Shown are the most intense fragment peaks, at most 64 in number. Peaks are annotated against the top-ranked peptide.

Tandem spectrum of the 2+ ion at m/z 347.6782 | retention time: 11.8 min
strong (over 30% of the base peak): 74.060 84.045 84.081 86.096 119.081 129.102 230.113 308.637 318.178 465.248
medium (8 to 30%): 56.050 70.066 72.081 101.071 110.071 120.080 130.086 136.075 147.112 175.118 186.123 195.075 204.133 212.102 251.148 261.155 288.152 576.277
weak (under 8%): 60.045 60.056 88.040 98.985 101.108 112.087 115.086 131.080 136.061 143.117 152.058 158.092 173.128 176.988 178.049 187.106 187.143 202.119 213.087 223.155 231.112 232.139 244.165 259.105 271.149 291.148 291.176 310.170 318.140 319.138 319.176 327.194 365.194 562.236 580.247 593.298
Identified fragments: 147.112 is y1 +K, 204.133 is y2 +G, 261.155 is y3 +G, 318.178 is y4 +G, 465.248 is y5 +F, 593.298 is y6 +Q, 230.113 is b2 +TQ, 129.102 is y1-H2O, 130.086 is y1-NH3, 186.123 is y2-H2O, 187.106 is y2-NH3, 576.277 is y6-NH3, 212.102 is b2-H2O, 213.087 is b2-NH3, 74.060 is a1, 202.119 is a2, 319.138 is int(FGGG), 84.045 is imm Q-NH3, 84.081 is imm K-NH3, 101.071 is imm Q, 101.108 is imm K, 120.080 is imm F
Top hit: TQFGGGK [near certain, 99%]
Modifications: none
Formula: C30H47N9O10
Theoretical neutral mass: 693.3446 Da
Explained intensity: 58%
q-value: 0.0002
Protein's organism: Saccharomyces cerevisiae

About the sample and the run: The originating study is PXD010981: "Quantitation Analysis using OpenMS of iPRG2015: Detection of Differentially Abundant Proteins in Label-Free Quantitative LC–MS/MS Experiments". Organism of origin: Saccharomyces cerevisiae. Sample details: strain: S288c (ATCC 204508); material: tryptic digest of whole cells with spiked-in protein digests; spike-in mixture: sample 1. Proteins were proteolysed with trypsin. The measurements used Q Exactive as the mass spectrometer and HCD for fragmentation.